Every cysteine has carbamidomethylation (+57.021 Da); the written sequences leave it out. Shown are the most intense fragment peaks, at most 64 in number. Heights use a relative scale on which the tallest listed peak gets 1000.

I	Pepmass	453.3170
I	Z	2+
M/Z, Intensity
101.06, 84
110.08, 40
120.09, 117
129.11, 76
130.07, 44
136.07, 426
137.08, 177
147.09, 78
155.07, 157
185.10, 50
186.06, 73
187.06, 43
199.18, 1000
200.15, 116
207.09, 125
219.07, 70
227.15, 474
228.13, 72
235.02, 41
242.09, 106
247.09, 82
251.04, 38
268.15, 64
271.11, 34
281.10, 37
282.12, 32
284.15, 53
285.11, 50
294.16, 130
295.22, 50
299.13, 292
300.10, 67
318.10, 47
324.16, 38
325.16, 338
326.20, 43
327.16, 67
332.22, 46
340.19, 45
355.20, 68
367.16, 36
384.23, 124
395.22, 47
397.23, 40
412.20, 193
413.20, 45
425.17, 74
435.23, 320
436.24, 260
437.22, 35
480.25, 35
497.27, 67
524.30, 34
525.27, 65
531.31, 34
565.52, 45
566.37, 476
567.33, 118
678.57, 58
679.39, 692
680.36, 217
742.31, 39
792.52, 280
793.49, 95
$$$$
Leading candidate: ILILQGLK(+8.01) (confidence 99%)
Molecular formula: C37[13C]6H80N8[15N]2O10
Monoisotopic mass: 904.6201 Da
Precursor mass error: -0.7 ppm
Matched intensity: 51%
Protein: WD repeat-containing protein 3 (WDR3, Q9UNX4)
Peaks accounted for:
155.07  y1
199.18  a2
227.15  b2
268.15  y2
325.16  y3
340.19  b3
435.23  b4-H2O or y4-H2O
566.37  y5
567.33  y5 iso1
679.39  y6
680.36  y6 iso1
792.52  y7
793.49  y7 iso1

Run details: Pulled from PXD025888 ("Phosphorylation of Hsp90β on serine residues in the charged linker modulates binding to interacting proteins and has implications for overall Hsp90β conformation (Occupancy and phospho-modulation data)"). The analysed material came from Homo sapiens. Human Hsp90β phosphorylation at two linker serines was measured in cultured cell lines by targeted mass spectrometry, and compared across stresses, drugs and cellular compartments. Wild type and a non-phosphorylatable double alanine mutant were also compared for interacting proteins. Analysis was carried out on Orbitrap Fusion. Fragment tolerance: 0.5 m/z.